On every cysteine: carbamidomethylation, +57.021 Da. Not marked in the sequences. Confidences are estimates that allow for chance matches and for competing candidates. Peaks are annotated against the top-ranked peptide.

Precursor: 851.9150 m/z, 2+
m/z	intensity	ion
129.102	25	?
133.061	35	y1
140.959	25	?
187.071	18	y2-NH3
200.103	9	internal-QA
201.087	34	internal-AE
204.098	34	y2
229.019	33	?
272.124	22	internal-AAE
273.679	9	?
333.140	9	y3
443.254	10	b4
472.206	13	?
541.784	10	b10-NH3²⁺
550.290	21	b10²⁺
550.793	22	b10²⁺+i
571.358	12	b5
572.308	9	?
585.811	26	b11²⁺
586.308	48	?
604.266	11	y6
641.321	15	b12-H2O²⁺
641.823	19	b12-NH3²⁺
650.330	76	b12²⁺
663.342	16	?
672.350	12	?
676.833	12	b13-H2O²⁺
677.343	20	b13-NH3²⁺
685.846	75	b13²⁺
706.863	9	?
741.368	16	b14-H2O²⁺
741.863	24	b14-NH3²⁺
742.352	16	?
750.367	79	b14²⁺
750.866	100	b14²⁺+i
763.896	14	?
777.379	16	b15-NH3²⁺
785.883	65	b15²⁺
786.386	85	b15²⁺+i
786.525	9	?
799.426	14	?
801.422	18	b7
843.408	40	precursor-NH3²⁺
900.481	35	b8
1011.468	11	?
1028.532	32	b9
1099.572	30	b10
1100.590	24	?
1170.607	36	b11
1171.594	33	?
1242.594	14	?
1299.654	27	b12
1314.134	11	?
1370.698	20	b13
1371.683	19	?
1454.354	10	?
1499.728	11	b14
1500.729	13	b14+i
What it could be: {"KGEKKDDVQAAEAEAN": "almost certain"}
Error: -0.9 ppm
Intensity explained: 75%
Species: Homo sapiens
Precursor neutral mass: 1701.815 Da
Order not shown by the fragments: K1-K4

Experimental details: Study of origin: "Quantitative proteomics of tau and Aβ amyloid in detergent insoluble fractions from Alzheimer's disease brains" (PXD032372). The sample comes from Homo sapiens. Sample conditions: material: frontal cortex; clinical group: Alzheimer's disease. Protease used: Lys-N. Acquisition: HCD on Orbitrap Eclipse.